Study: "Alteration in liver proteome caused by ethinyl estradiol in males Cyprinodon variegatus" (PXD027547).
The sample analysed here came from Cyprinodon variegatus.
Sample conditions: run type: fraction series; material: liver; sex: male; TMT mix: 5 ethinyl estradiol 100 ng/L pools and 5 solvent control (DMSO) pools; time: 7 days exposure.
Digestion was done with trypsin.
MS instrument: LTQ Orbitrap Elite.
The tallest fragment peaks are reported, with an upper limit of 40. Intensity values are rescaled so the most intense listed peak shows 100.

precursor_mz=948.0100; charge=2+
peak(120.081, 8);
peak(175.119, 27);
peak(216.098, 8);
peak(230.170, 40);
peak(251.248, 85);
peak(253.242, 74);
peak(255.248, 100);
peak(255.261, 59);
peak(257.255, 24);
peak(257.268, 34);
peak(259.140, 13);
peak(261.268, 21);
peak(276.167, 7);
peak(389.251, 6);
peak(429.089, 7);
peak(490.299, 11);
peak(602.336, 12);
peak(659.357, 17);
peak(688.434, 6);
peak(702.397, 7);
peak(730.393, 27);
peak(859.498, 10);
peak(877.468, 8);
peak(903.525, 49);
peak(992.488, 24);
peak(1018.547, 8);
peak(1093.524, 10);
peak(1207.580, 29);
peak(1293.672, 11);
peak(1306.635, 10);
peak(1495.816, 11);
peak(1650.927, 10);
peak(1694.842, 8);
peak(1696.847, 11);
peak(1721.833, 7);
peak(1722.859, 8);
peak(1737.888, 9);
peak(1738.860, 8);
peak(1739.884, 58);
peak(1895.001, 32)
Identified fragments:
- 175.12: y1
- 276.17: y2
- 389.25: y3
- 490.30: y4
- 688.43: y6
- 903.53: y8
- 1018.55: y9
- 1293.67: y12
- 1650.93: y13
- 602.34: b3
- 659.36: b4
- 730.39: b5
- 877.47: b6
- 992.49: b7
- 1093.52: b8
- 1207.58: b9
- 1306.64: b10
- 259.14: y2-NH3
- 702.40: a5
- 1895.00: precursor
- 120.08: imm. F
- 230.17: tag ion
Rank 1: (ac)-SDK(tmt)GAFDTNVVTLTR
P(correct): 0.99
Theoretical neutral mass: 1893.9999 Da | Explained intensity: 41% | Cleavages seen: 13 of 14 | Observed mass: 1894.005 Da | Order not fixed by the main ion series: S1-D2